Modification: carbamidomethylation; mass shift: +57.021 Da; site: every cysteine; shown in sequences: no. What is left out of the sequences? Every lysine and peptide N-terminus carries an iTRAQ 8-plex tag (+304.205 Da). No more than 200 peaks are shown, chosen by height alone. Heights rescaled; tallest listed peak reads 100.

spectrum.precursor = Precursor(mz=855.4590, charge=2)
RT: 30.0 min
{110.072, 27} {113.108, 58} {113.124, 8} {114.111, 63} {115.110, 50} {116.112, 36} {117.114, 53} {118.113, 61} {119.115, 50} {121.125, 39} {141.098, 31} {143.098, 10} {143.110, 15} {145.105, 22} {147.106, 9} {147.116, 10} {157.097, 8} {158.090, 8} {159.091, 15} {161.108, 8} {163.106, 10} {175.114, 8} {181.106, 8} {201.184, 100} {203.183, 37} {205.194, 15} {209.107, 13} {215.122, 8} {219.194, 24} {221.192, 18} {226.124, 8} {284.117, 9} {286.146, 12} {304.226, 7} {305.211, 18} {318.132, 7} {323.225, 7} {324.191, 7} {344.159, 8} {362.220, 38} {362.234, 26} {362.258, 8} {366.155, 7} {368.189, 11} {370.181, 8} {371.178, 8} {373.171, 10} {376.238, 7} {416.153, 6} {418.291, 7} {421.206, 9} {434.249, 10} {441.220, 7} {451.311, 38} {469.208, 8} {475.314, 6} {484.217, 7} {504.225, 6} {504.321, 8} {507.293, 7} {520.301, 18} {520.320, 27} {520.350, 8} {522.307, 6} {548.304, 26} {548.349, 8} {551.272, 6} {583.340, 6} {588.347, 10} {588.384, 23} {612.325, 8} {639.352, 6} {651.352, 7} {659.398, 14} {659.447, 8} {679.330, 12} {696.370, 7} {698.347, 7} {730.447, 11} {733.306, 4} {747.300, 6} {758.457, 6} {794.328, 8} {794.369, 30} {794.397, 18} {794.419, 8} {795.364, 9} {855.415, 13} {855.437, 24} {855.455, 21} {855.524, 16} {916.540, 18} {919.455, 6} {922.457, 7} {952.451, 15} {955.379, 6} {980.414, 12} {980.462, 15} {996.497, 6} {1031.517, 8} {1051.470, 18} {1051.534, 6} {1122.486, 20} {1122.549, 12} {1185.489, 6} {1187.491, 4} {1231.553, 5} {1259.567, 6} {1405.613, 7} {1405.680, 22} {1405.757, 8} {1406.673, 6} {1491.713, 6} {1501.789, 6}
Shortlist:
* GWMDWAAHK	0.99
Chemical formula: C65[13C]14H116N20[15N]2O18S
Theoretical neutral mass: 1708.8969 Da
Mass error: +3.8 ppm
Source protein: Protein NDRG2 (Ndrg2, Q8VBU2)
Species: Rattus norvegicus
Residues the ladder does not order: M3-D4
What each peak is:
y1 +K: 451.311
y2 +H: 588.384
y4 +AA: 730.447
y5 +W: 916.540
b1 +G: 362.234
b2 +W: 548.304
b4 +MD: 794.369
b5 +W: 980.462
b7 +AA: 1122.549
a2: 520.320
a3: 651.352
parent^2: 855.455
imm. H: 110.072
imm. W: 159.091
whole tag: 305.211
reporter ion: 113.108
reporter ion: 114.111
reporter ion: 115.110
reporter ion: 116.112
reporter ion: 117.114
reporter ion: 118.113
reporter ion: 119.115

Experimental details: Sampled organism(s): Rattus norvegicus. Recorded for this sample: strain: Sprague-Dawley; material: whole brain tissue; time: 24 h after surgery; mixed groups: cecal ligation and puncture sepsis and sham surgery. Protein cleavage by trypsin. Acquired on TripleTOF 5600.